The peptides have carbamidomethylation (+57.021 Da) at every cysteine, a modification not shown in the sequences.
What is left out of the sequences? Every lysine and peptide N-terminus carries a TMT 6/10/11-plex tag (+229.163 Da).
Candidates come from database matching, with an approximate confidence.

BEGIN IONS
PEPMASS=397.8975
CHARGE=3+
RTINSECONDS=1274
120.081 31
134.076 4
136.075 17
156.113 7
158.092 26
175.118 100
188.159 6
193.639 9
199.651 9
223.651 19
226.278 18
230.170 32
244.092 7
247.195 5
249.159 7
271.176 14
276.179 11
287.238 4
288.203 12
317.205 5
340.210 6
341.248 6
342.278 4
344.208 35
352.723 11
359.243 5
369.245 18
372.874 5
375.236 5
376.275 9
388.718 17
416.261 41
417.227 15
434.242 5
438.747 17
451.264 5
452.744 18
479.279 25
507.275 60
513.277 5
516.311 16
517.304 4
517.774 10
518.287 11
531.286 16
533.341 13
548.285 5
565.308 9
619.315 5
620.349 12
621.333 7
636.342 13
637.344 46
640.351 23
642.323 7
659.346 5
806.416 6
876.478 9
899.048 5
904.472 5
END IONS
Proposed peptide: RFQDGAIR, high
Chemical formula: C49[13C]4H87N16[15N]O14
Mass error: -1.4 ppm
Bonds covered: 7 of 7
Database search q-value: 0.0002
Taxon: Homo sapiens
Precursor neutral mass: 1190.671 Da
Order taken from the database: none
Annotated peaks: {"120.081": "imm. F", "158.092": "y1-NH3", "175.118": "y1", "193.639": "b1²⁺", "230.170": "whole tag", "244.092": "int. QD", "271.176": "y2-NH3", "288.203": "y2", "359.243": "y3", "388.718": "b4²⁺", "416.261": "y4", "417.227": "b5²⁺", "452.744": "b6²⁺", "513.277": "y5-H2O", "516.311": "b2-NH3", "531.286": "y5", "533.341": "b2", "642.323": "y6-NH3", "659.346": "y6", "806.416": "y7", "904.472": "b6"}

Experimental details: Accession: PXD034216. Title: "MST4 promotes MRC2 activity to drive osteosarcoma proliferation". Species of origin: Homo sapiens. Digestion: trypsin. Measured on Orbitrap Fusion (HCD).